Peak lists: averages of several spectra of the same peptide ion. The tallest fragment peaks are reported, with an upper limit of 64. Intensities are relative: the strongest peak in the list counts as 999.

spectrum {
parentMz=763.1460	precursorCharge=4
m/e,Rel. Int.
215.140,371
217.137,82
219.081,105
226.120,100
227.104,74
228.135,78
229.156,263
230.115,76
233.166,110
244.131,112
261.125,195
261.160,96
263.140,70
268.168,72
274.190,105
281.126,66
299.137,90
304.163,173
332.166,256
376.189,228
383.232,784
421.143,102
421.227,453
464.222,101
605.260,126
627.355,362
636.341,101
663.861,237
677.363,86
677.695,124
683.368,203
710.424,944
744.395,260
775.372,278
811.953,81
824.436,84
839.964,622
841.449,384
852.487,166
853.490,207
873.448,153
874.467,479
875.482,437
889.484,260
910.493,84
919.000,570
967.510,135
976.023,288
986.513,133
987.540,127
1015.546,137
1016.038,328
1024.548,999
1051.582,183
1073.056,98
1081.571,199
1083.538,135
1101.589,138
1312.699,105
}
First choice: AIM(+15.99)ASDLGLNPNSAGSDIRVPLPPLTEER
How sure: very high, 99%
Modified residues: oxidation on M3 | Molecular formula: C130H217N37O45S | Theoretical neutral mass: 3048.5550 Da | Matched intensity: 61% | Bond coverage: 14 of 28 | From protein: Ribosome-recycling factor (frr, P0A805)
Assigned peaks: 304.163 [y2+], 744.395 [y6+], 841.449 [y7+], 421.227 [y7++], 1051.582 [y9+], 710.424 [y12++], 839.964 [y15++], 875.482 [y16++], 919.000 [y17++], 976.023 [y18++], 1024.548 [y19++], 683.368 [y19+++], 1081.571 [y20++], 332.166 [b3+], 605.260 [b6+], 775.372 [b8+], 910.493 [y17-NH3++], 967.510 [y18-NH3++], 1015.546 [y19-H2O++], 1016.038 [y19-NH3++], 1073.056 [y20-NH3++], 268.168 [b3-CH4SO+], 215.140 [internal LT], 219.081 [internal M(+15.99)A], 228.135 [internal LN], 261.125 [internal IM(+15.99)], 281.126 [internal PNS-H2O], 299.137 [internal PNS], 421.143 [internal M(+15.99)ASD]

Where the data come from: The biological material was derived from Escherichia coli. Fragmentation used: HCD.